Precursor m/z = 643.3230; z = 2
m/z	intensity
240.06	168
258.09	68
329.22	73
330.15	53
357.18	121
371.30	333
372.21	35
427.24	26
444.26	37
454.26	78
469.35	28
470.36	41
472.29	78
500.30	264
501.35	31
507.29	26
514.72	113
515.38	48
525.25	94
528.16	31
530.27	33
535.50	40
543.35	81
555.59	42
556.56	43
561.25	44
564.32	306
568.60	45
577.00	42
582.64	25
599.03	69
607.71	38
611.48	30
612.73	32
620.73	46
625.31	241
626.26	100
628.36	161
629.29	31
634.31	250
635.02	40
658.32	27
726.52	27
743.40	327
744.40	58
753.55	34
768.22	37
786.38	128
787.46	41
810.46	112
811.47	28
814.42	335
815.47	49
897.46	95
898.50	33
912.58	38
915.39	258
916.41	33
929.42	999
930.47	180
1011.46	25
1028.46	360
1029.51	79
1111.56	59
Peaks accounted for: b3-H2O = 240.06, b3 = 258.09, a4 = 329.22, b4 = 357.18, y3 = 371.30, a5 = 444.26, b5-H2O = 454.26, b5 = 472.29, y4 = 500.30, y4 isotope = 501.35, y9 2+ = 514.72, b6-H2O = 525.25, b6 = 543.35, y10 2+ = 564.32, y5 = 628.36, y5 isotope = 629.29, parent-H2O 2+ = 634.31, b7 = 658.32, y6 = 743.40, y6 isotope = 744.40, b8 = 786.38, b8 isotope = 787.46, y7 = 814.42, y7 isotope = 815.47, b9-H2O = 897.46, b9 = 915.39, b9 isotope = 916.41, y8 = 929.42, y8 isotope = 930.47, y9-NH3 = 1011.46, y9 = 1028.46, y9 isotope = 1029.51, b11 = 1111.56
Proposed peptide: ASVVDADQEPVR - almost certain, 99%
Modifications: none; Formula: C53H88N16O21; Share of listed intensity explained: 78%; Neutral mass: 1284.631 Da; Order taken from the database: A1-S2, P10-V11

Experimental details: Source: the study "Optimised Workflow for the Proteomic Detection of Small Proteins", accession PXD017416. Sample conditions: organism: Bacillus subtilis; strain: 168 trp+; material: cells; extract: Arg-C digest; method: LTQ Orbitrap Elite, CID. The fragmentation method was CID. Expect fragment mass errors of up to 0.5 m/z.